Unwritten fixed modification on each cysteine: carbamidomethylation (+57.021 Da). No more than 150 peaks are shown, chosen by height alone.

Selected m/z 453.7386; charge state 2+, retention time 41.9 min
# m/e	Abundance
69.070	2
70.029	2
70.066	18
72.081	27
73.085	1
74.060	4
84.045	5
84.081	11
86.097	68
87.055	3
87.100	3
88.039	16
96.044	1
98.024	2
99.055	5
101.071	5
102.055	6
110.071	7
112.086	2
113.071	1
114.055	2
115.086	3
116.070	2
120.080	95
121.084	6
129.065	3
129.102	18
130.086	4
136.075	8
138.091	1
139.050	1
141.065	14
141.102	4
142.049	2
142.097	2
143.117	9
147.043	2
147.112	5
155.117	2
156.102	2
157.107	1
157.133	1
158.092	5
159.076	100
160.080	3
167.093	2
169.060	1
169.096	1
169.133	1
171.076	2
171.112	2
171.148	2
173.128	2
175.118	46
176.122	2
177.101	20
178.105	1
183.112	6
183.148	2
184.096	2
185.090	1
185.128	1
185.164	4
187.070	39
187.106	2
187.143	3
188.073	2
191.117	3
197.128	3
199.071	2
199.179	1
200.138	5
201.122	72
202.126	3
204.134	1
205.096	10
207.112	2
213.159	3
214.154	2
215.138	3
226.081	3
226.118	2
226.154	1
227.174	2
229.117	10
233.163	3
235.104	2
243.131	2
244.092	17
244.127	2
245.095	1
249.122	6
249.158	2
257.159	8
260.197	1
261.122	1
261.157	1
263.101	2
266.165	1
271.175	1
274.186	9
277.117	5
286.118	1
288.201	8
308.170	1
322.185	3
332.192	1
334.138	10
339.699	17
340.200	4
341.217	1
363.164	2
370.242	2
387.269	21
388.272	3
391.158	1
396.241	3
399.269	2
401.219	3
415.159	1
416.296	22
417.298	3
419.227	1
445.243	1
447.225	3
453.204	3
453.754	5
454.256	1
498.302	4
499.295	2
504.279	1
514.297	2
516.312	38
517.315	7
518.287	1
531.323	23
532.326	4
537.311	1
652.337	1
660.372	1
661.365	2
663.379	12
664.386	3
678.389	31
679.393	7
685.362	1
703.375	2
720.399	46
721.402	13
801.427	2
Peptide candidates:
1. DAGFEIVR [high, 99%]
PTMs: none | Formula: C40H63N11O13 | Calculated monoisotopic mass: 905.4607 Da | Precursor error: +2.2 ppm | Backbone bonds with an ion: 6 of 7 | Taxon: Phaeodactylum tricornutum | Precursor neutral mass: 905.463 Da
Interpreted peaks:
159.076	a2
120.080	immonium F
86.097	immonium L/I
175.118	y1
720.399	y6
187.070	b2
516.312	y4
72.081	immonium V
387.269	y3
177.101	internal GF-CO
244.092	b3
88.039	a1
721.402	y6 isotope
663.379	y5
205.096	internal GF
334.138	internal GFE
274.186	y2
257.159	y2-NH3
517.315	y4 isotope
121.084	immonium F isotope
102.055	immonium E
249.122	internal FE-CO
158.092	y1-NH3
277.117	internal FE
84.045	immonium E-H2O
101.071	internal AG-CO
185.164	internal IV-CO
498.302	y4-H2O
664.386	y5 isotope
160.080	a2 isotope
215.138	internal EI-CO
447.225	internal GFEI
129.065	internal AG
388.272	y3 isotope
213.159	internal IV
87.100	immonium L/I isotope
226.081	b3-H2O
370.242	y3-NH3
243.131	internal EI
112.086	immonium R-NH3
176.122	y1 isotope
188.073	b2 isotope
363.164	a4
703.375	y6-NH3
332.192	y5++
157.107	y1-H2O
178.105	internal GF-CO isotope
391.158	b4
245.095	b3 isotope
169.060	b2-H2O
73.085	immonium V isotope

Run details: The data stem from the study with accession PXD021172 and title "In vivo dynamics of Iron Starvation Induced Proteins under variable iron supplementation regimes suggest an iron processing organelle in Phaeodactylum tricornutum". Origin (species): Phaeodactylum tricornutum. Conditions of this sample: material: cells. Peptides were generated by digestion with trypsin. The data come from Q Exactive Plus.